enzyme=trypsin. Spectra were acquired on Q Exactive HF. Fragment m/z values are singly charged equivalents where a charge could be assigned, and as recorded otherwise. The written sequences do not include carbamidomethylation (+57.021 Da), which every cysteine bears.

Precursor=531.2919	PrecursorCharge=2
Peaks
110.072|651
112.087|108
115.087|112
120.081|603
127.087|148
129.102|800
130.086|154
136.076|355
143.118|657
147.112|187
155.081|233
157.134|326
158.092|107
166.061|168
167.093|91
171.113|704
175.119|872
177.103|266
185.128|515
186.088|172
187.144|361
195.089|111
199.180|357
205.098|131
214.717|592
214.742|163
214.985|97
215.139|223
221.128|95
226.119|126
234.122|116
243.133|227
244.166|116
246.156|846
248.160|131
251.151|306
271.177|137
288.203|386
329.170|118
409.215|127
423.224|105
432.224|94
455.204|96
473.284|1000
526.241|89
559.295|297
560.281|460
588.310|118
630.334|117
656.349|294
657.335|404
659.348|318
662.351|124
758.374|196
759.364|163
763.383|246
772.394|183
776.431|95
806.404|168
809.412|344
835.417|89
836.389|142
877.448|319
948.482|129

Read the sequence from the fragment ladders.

The precursor is at m/z 531.2919, its charge is 2+, and its neutral mass is 1060.569 Da.

y series, C-terminal end first, starting from the mass of water plus a proton (19.018):
y1 175.119: +156.101 = R
y 588.310: +413.191 = a gap, left open
y 659.348: +71.038 = A
y 806.404: +147.056 = F
y 877.448: +71.044 = A
y 948.482: +71.034 = A
What is left from the last y ion to MH+: 113.09 = L/I

Sequence with mass gaps: LAAFA[413.191]R. L is written for L/I.

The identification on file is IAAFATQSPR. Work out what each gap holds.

TQSP accounts for the 413.191 gap (calc. 413.191).
Calculated mass 1060.567 Da; observed 1060.569 Da.

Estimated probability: 0.99
Peaks accounted for: y1 175.12, y5 588.31, y6 659.35, y7 806.40, y8 877.45, y9 948.48, b2 185.13, y1-NH3 158.09, b8-H2O 772.39, a2 157.13, R-NH3 immonium 112.09, F immonium 120.08